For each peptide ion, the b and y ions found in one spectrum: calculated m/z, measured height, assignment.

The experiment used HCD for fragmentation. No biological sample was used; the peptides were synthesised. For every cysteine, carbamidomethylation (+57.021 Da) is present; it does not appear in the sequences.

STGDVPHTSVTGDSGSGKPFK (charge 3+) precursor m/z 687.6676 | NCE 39
peak 147.113 23.0 y1
peak 189.087 43.0 b2
peak 294.181 23.0 y2
peak 361.135 16.0 b4
peak 391.234 100.0 y3
peak 404.222 5.0 y8^2
peak 519.329 5.0 y4
peak 576.350 6.0 y5
peak 663.382 6.0 y6
peak 694.315 6.0 b7
peak 720.404 22.0 y7
peak 752.873 5.0 y15^2
peak 795.363 20.0 b8
peak 801.400 8.0 y16^2
peak 807.436 26.0 y8
peak 882.395 5.0 b9
peak 922.463 8.0 y9
peak 979.484 21.0 y10
peak 1080.532 18.0 y11
peak 1179.600 7.0 y12
peak 1266.632 13.0 y13
peak 1367.680 17.0 y14

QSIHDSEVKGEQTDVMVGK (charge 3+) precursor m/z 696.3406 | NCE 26
peak 204.134 75.0 y2
peak 303.203 25.0 y3
peak 596.306 50.0 y11^2
peak 645.840 50.0 y12^2
peak 753.877 50.0 y14^2
peak 811.391 50.0 y15^2
peak 877.445 100.0 y8
peak 879.920 75.0 y16^2
peak 896.411 25.0 b8
peak 1063.509 50.0 y10

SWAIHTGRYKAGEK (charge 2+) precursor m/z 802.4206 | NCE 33
peak 147.113 17.0 y1
peak 274.119 56.0 b2
peak 276.155 6.0 y2
peak 333.177 27.0 y3
peak 345.156 100.0 b3
peak 404.214 35.0 y4
peak 458.240 4.0 b4
peak 532.309 8.0 y5
peak 573.804 41.0 y10^2
peak 595.299 13.0 b5
peak 600.817 10.0 b10^2
peak 630.346 28.0 y11^2
peak 664.847 5.0 b12^2
peak 665.865 32.0 y12^2
peak 695.372 7.0 y6
peak 696.346 11.0 b6
peak 729.368 21.0 b13^2
peak 758.905 5.0 y13^2
peak 908.495 21.0 y8
peak 1009.543 39.0 y9
peak 1072.532 4.0 b9
peak 1146.601 63.0 y10
peak 1200.627 13.0 b10
peak 1259.686 9.0 y11
peak 1271.664 9.0 b11
peak 1328.686 4.0 b12
peak 1330.723 15.0 y12
peak 1457.728 6.0 b13

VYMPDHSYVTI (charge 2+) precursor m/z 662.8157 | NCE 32
peak 132.102 33.0 y1
peak 233.150 87.0 y2
peak 263.139 100.0 b2
peak 332.218 1.0 y3
peak 394.180 4.0 b3
peak 415.679 2.0 b7^2
peak 497.210 1.0 b8^2
peak 719.372 7.0 y6
peak 743.318 9.0 b6
peak 830.350 37.0 b7
peak 834.399 2.0 y7
peak 931.452 24.0 y8
peak 993.413 27.0 b8
peak 1062.492 16.0 y9
peak 1092.482 19.0 b9
peak 1193.530 2.0 b10
peak 1225.556 3.0 y10

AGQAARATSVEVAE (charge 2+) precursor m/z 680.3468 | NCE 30
peak 129.066 2.0 b2
peak 148.060 25.0 y1
peak 219.098 54.0 y2
peak 257.124 7.0 b3
peak 318.166 8.0 y3
peak 328.162 2.0 b4
peak 399.199 4.0 b5
peak 407.712 5.0 b9^2
peak 447.209 4.0 y4
peak 457.246 12.0 b10^2
peak 521.767 52.0 b11^2
peak 555.300 5.0 b6
peak 571.302 7.0 b12^2
peak 606.820 3.0 b13^2
peak 626.337 4.0 b7
peak 727.385 10.0 b8
peak 814.417 14.0 b9
peak 913.485 34.0 b10
peak 1032.532 2.0 y10
peak 1042.528 100.0 b11
peak 1103.569 2.0 y11
peak 1141.596 30.0 b12
peak 1212.633 4.0 b13

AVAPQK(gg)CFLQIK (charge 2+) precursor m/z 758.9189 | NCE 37
peak 147.113 54.0 y1
peak 171.113 100.0 b2
peak 242.150 23.0 b3
peak 260.197 42.0 y2
peak 388.255 18.0 y3
peak 467.261 3.0 b5
peak 501.340 17.0 y4
peak 508.753 7.0 b8^2
peak 638.348 57.0 y9^2
peak 648.408 18.0 y5
peak 673.866 6.0 y10^2
peak 808.439 39.0 y6
peak 869.430 4.0 b7
peak 1016.498 30.0 b8
peak 1050.576 35.0 y7
peak 1129.582 8.0 b9
peak 1178.635 11.0 y8
peak 1275.688 25.0 y9
peak 1346.725 4.0 y10

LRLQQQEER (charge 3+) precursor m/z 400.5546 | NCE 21
peak 175.119 12.0 y1
peak 192.142 1.0 b3^2
peak 256.171 25.0 b4^2
peak 270.192 28.0 b2
peak 281.135 5.0 y4^2
peak 304.162 37.0 y2
peak 320.200 44.0 b5^2
peak 345.164 5.0 y5^2
peak 383.277 17.0 b3
peak 384.230 10.0 b6^2
peak 409.194 2.0 y6^2
peak 433.204 100.0 y3
peak 465.736 5.0 y7^2
peak 511.335 70.0 b4
peak 543.786 10.0 y8^2
peak 561.263 74.0 y4
peak 639.394 27.0 b5
peak 689.321 20.0 y5
peak 767.452 3.0 b6